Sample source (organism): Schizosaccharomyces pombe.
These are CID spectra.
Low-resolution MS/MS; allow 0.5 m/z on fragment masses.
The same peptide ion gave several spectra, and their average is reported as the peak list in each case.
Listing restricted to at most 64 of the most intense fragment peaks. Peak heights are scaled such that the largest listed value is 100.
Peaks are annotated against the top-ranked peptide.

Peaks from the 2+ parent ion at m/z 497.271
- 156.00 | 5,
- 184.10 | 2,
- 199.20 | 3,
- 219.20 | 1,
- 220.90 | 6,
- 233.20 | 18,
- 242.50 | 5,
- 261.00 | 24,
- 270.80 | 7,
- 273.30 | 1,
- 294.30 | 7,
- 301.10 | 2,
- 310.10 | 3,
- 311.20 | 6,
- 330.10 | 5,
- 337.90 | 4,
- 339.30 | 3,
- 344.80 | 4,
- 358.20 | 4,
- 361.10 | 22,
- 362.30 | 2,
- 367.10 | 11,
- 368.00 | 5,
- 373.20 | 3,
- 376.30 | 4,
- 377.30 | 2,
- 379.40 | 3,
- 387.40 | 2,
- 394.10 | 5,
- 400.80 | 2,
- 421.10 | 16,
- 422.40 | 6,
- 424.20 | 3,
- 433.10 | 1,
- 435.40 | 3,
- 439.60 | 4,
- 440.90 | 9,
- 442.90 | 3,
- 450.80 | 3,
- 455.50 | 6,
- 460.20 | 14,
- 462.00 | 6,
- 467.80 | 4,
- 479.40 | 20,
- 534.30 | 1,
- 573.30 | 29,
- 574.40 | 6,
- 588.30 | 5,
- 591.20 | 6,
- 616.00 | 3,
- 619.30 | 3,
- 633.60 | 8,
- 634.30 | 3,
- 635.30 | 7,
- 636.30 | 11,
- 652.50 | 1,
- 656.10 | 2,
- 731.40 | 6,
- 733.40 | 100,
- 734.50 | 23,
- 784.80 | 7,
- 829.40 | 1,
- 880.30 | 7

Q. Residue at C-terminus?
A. Arginine, R.

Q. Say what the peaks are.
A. 733.40 [y5]; 573.30 [y4]; 261.00 [b2]; 734.50 [y5 isotope]; 361.10 [y2]; 233.20 [a2]; 421.10 [b3]; 460.20 [y3]; 367.10 [y5 2+]; 440.90 [y6 2+]; 880.30 [y6]; 574.40 [y4 isotope]; 362.30 [y2 isotope]; 534.30 [b4]

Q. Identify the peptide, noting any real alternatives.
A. LFC[Carbamidomethyl]LVWR
Certainty: 99%

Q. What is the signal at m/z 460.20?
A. The m/z 460.20 peak is y3, meaning the last 3 residues (VWR), charge 1+.